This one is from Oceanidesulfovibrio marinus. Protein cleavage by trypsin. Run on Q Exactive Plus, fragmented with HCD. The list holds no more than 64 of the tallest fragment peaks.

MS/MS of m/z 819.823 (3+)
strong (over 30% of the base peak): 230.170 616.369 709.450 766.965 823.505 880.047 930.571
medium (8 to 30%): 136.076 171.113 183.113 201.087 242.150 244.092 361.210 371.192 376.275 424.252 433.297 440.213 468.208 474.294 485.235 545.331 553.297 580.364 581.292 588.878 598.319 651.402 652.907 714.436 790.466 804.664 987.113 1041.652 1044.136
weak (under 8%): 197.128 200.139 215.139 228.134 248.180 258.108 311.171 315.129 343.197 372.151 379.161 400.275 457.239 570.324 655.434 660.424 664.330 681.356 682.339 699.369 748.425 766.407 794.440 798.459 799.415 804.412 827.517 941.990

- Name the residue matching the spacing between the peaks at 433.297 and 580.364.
  The difference is 147.067, which corresponds to phenylalanine (F), residue mass 147.068.

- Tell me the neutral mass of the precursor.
  The calculation (m/z − 1.00728) × 3 returns 2456.447 Da.

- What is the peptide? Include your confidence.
  LGAENITLIDIQK(tmt)PAAFGK(tmt)
P(correct): 99%
Competing matches: none

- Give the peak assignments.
  171.11 is b2; 197.13 is internal IT-18; 200.14 is internal NI-28; 201.09 is internal AE; 215.14 is internal IT; 228.13 is internal NI; 230.17 is whole tag; 242.15 is b3; 244.09 is internal EN; 258.11 is internal GAE; 315.13 is internal AEN; 343.20 is a4; 371.19 is b4; 372.15 is internal GAEN; 376.28 is y1; 433.30 is y2; 457.24 is a5; 468.21 is b5-17; 485.24 is b5; 570.32 is a6; 580.36 is y3; 581.29 is b6-17; 588.88 is y7^2; 598.32 is b6; 651.40 is y4; 652.91 is y8^2; 681.36 is b7-18; 682.34 is b7-17; 699.37 is b7; 709.45 is y9^2; 714.44 is internal DIQK(tmt); 766.97 is y10^2; 794.44 is b8-18; 823.51 is y11^2; 880.05 is y12^2; 930.57 is y13^2; 987.11 is y14^2; 1044.14 is y15^2

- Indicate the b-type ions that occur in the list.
  b2, b3, b4, b5, b6 and b7.

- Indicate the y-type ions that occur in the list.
  y1, y2, y3, y4, y7, y8, y9, y10, y11, y12, y13, y14 and y15.

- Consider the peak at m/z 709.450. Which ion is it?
  m/z 709.450 represents y9^2, namely the last 9 residues (IQKPAAFGK), charge 2+.

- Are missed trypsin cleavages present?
  It has none.